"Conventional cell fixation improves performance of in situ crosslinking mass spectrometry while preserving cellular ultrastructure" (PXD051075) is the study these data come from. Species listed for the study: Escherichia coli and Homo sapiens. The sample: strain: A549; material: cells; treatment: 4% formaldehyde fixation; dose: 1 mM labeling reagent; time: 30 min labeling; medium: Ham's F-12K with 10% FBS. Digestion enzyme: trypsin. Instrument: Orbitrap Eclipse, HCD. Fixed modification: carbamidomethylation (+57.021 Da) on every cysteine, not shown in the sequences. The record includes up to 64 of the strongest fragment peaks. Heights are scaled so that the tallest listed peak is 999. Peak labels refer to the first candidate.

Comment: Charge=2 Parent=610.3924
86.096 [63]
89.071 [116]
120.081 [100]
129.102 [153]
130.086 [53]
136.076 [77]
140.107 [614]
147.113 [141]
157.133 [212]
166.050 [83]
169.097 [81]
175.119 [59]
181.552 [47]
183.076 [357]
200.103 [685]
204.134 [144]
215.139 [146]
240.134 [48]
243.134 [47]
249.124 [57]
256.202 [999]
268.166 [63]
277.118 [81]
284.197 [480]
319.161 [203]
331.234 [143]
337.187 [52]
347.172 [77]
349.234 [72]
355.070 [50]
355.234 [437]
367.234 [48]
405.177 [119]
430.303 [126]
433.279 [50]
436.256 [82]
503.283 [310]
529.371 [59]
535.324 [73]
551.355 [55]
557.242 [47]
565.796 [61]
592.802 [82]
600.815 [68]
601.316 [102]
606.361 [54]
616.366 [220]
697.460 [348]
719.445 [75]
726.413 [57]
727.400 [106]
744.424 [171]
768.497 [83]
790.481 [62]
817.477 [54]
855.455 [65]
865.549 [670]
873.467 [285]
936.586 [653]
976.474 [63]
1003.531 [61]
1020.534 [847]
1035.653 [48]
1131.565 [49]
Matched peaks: y1-H2O at 129.102, y1-NH3 at 130.086, y1 at 147.113, a1 at 157.133, internal AP at 169.097, internal APA at 240.134, a2 at 256.202, internal VAP at 268.166, b2 at 284.197, y2 at 331.234, internal APAP at 337.187, y6^2 at 349.234, b3 at 355.234, internal PAVV at 367.234, y3 at 430.303, y8^2 at 433.279, internal PAPAV at 436.256, y4 at 529.371, internal PAPAVV at 535.324, internal PAVVK[Propionyl] at 551.355, y6 at 697.460, y7 at 768.497, b8 at 790.481, y8 at 865.549, y9 at 936.586, y10 at 1035.653
Peptide matches:
#1 K[Propionyl]VAPAPAVVK[Propionyl]K [probable, 90%]
Chemical formula: C58H102N14O14; Calculated monoisotopic mass: 1218.7700 Da; Precursor mass error: +0.2 ppm; Matched intensity: 47%; Bonds covered: 9 of 10; Organism: Homo sapiens; Neutral mass: 1218.770 Da